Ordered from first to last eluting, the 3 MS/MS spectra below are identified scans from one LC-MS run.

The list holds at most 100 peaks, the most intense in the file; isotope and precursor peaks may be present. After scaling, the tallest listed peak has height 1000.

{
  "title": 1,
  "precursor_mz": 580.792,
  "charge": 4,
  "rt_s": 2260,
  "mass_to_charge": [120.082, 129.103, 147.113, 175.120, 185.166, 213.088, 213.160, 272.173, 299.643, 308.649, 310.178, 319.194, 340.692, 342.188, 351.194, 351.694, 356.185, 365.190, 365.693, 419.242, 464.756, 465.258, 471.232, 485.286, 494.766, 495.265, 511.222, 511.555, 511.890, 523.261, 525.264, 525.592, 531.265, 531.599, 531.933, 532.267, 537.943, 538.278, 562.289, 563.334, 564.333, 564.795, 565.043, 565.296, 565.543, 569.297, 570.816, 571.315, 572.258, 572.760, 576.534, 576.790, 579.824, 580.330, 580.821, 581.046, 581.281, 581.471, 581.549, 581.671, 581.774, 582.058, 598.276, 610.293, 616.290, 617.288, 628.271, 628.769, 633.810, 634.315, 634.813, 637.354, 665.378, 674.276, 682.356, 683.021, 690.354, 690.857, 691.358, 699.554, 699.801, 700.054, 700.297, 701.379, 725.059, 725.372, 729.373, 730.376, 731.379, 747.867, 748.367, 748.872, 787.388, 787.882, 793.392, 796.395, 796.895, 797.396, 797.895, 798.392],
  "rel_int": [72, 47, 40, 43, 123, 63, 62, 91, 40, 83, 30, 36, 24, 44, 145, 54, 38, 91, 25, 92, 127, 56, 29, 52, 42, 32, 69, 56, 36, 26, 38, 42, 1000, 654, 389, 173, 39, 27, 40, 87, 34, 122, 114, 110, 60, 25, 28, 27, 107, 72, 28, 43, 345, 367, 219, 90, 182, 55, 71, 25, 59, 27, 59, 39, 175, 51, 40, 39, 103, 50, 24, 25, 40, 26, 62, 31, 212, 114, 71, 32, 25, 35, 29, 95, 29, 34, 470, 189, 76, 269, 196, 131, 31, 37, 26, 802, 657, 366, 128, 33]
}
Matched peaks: 129.10 is y1-H2O; 147.11 is y1; 213.09 is internal-PD; 299.64 is b5-H2O++; 308.65 is b5++; 356.19 is b6-H2O++; 365.19 is b6++; 365.69 is b6++ M+1; 465.26 is b4-CH4SO; 471.23 is b8++; 523.26 is y5; 531.27 is y15+++; 531.60 is y15+++ M+1; 531.93 is y15+++ M+2; 532.27 is y15+++ M+3; 562.29 is b10-H2O++; 564.80 is p-CH4SO++++; 565.04 is p-CH4SO++++ M+1; 565.30 is p-CH4SO++++ M+2; 565.54 is p-CH4SO++++ M+3; 576.53 is p-NH3++++; 576.79 is p-NH3++++ M+1; 598.28 is b5-H2O; 610.29 is y6; 616.29 is b5; 617.29 is b5 M+1; 633.81 is y12++; 634.32 is y12++ M+1; 634.81 is y12++ M+2; 665.38 is b6-CH4SO; 682.36 is y19+++; 690.35 is y13++; 690.86 is y13++ M+1; 691.36 is y13++ M+2; 701.38 is a6; 729.37 is b6; 730.38 is b6 M+1; 731.38 is b6 M+2; 747.87 is y14++; 748.37 is y14++ M+1; 748.87 is y14++ M+2; 787.39 is y15-H2O++; 787.88 is y15-NH3++; 796.40 is y15++; 796.90 is y15++ M+1; 797.40 is y15++ M+2; 797.90 is y15++ M+3
Match: M(ox)QRPSLPDLSRPNTTSSTGMK (confidence 99%)

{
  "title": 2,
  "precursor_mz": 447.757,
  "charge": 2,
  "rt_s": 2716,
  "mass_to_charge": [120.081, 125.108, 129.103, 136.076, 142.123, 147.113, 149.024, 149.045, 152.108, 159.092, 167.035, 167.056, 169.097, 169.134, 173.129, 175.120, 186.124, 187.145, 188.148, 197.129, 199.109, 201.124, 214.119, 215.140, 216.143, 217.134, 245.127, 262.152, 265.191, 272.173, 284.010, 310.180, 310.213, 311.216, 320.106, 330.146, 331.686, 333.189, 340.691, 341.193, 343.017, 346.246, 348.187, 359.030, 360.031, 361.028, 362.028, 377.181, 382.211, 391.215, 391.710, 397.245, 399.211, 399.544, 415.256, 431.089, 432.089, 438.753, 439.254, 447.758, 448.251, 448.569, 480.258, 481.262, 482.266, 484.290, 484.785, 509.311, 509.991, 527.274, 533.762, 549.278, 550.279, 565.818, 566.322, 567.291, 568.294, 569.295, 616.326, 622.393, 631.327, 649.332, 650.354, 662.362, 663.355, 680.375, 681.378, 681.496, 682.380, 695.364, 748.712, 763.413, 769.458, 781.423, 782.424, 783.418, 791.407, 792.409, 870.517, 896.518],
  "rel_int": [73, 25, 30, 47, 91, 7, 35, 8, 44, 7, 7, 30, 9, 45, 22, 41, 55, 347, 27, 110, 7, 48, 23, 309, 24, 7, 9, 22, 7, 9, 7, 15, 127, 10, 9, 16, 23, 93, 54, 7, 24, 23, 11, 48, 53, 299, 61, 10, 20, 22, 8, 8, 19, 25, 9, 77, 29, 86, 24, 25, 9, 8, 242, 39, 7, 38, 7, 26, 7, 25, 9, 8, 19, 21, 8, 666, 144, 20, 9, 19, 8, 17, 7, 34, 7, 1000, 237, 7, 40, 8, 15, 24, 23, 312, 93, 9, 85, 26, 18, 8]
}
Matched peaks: 120.08 is imm F; 173.13 is internal-LS-CO; 175.12 is y1; 187.15 is a2; 188.15 is a2 M+1; 197.13 is b2-H2O; 201.12 is internal-LS; 215.14 is b2; 216.14 is b2 M+1; 245.13 is y2-NH3; 262.15 is y2; 310.21 is b3-H2O; 311.22 is b3-H2O M+1; 331.69 is y6-H2O++; 333.19 is y3; 340.69 is y6++; 341.19 is y6++ M+1; 382.21 is y7-H2O++; 391.22 is y7++; 397.25 is b4-H2O; 415.26 is b4; 438.75 is p-H2O++; 439.25 is p-H2O++ M+1; 447.76 is p++; 480.26 is y4; 481.26 is y4 M+1; 482.27 is y4 M+2; 549.28 is y5-H2O; 567.29 is y5; 568.29 is y5 M+1; 569.30 is y5 M+2; 662.36 is y6-H2O; 663.36 is y6-NH3; 680.38 is y6; 681.38 is y6 M+1; 682.38 is y6 M+2; 763.41 is y7-H2O; 781.42 is y7; 782.42 is y7 M+1
Match: LTLSFASR (confidence 99%)

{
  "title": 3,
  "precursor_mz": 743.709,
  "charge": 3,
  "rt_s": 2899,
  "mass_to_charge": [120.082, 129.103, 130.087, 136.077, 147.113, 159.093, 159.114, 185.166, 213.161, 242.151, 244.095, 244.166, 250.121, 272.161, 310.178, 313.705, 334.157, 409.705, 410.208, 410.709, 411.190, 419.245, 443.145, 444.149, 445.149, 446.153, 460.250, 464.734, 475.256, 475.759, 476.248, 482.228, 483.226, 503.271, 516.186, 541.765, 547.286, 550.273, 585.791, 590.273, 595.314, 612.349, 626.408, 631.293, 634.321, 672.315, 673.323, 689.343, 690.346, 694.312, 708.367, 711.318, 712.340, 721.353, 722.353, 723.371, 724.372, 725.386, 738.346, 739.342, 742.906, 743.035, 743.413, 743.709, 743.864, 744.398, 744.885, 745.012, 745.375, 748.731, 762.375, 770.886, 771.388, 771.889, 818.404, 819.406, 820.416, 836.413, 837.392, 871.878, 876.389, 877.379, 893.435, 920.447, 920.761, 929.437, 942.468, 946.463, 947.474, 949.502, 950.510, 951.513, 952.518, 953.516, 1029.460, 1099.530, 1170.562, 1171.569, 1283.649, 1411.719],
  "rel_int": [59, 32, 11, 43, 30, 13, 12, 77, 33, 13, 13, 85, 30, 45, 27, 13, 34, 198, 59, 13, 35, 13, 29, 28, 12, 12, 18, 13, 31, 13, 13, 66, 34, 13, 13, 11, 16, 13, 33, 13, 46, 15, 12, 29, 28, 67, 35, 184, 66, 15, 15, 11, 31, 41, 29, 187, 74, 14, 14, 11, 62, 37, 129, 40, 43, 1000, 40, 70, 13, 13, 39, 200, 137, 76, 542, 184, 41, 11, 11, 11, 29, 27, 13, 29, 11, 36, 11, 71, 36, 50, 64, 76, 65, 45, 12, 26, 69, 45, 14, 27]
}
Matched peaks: 120.08 is imm F; 159.09 is imm W; 242.15 is internal-LQ; 334.16 is b2; 409.71 is y8++; 410.21 is y8++ M+1; 410.71 is y8++ M+2; 411.19 is internal-PPSE; 460.25 is y4; 464.73 is y9-H2O++; 482.23 is internal-PPSEA; 547.29 is y5; 590.27 is b5; 595.31 is internal-PPSEAL; 634.32 is y6; 672.32 is b6-NH3; 673.32 is b6-NH3 M+1; 689.34 is b6; 690.35 is b6 M+1; 721.35 is y7; 722.35 is y7 M+1; 743.71 is p+++; 762.38 is y15-NH3++; 770.89 is y15++; 771.39 is y15++ M+1; 771.89 is y15++ M+2; 818.40 is y8; 819.41 is y8 M+1; 820.42 is y8 M+2; 929.44 is y9-NH3; 946.46 is y9; 947.47 is y9 M+1; 1099.53 is b10; 1170.56 is b11; 1171.57 is b11 M+1; 1283.65 is b12; 1411.72 is b13
Match: FWAANVPPSEALQPSSSPSTR (confidence 90%)

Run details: Species of origin: Homo sapiens. Proteolysis: trypsin. The fragmentation method was HCD.